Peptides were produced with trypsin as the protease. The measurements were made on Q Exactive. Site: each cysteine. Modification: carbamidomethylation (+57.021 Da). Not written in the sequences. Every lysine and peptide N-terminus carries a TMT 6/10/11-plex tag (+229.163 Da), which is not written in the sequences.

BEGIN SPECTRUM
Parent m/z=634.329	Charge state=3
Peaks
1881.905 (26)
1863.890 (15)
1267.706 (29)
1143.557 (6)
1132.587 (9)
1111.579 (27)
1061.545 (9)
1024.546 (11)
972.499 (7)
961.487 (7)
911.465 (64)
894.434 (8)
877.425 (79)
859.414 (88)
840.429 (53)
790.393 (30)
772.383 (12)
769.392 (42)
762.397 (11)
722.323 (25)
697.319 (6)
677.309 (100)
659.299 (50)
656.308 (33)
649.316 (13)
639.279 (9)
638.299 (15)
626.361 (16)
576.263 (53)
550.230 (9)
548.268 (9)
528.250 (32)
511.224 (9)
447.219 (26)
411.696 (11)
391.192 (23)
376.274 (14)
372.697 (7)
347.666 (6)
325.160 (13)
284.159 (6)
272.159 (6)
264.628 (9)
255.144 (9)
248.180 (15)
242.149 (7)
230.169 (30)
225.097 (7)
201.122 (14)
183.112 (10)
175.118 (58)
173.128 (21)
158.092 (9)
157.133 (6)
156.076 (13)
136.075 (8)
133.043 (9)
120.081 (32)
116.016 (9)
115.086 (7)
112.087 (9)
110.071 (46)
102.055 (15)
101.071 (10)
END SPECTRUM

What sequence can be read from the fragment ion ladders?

The precursor has m/z 634.329 and charge 3+, which gives a neutral mass of 1899.965 Da.

y ladder as read from the C-terminus, with water plus a proton (19.018) as the base:
y1 175.118: +156.100 = R
y3 391.192: +216.074 = perhaps D + T, or E + S (order unknown)
y4 528.250: +137.058 = H
y5 656.308: +128.058 = Q
y6 769.392: +113.084 = L/I
y7 840.429: +71.037 = A
y8 911.465: +71.036 = A
y9 1024.546: +113.081 = L/I
y10 1111.579: +87.033 = S
From the final y ion to the whole peptide (MH+): 789.39 = a gap that this step does not resolve

b-ion series, N-terminus onward, starting at 1.007 (a proton):
b2 447.219: +446.212 = perhaps C(+57.02) + G, after taking off the terminal +229.16 (order unknown)
b3 576.263: +129.044 = E
b4 677.309: +101.046 = T
b5 790.393: +113.084 = L/I
b6 877.425: +87.032 = S
b8 1061.545: +184.120 = perhaps A + L/I (order unknown)
b9 1132.587: +71.042 = A

These steps get as far as [gap 446.212]ETLSLAALQH[gap 216.074]R, leaving the gaps open. Read L as L or I.

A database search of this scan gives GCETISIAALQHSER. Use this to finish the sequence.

- (tmt)-GC(cam): calculated 446.215, observed 446.212
- SE: calculated 216.075, observed 216.074
Its calculated mass is 1899.968 Da, and the precursor gives 1899.965.

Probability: 99%
Explained peaks: {"imm Q": 101.071, "imm E": 102.055, "imm H": 110.071, "imm R-NH3": 112.087, "imm C(cam)": 133.043, "y1-NH3": 158.092, "int. IS-CO": 173.128, "y1": 175.118, "int. IS-H2O": 183.112, "int. IS": 201.122, "int. HS": 225.097, "tag ion": 230.169, "int. LQ": 242.149, "y4++": 264.628, "int. SIA": 272.159, "y3": 391.192, "b2": 447.219, "y4-NH3": 511.224, "y4": 528.250, "a3": 548.268, "b3": 576.263, "y5-H2O": 638.299, "y5-NH3": 639.279, "a4": 649.316, "y5": 656.308, "b4-H2O": 659.299, "b4": 677.309, "a5": 762.397, "y6": 769.392, "b5-H2O": 772.383, "b5": 790.393, "y7": 840.429, "b6-H2O": 859.414, "b6": 877.425, "y8-NH3": 894.434, "y8": 911.465, "b7-H2O": 972.499, "y9": 1024.546, "b8": 1061.545, "y10": 1111.579, "b9": 1132.587}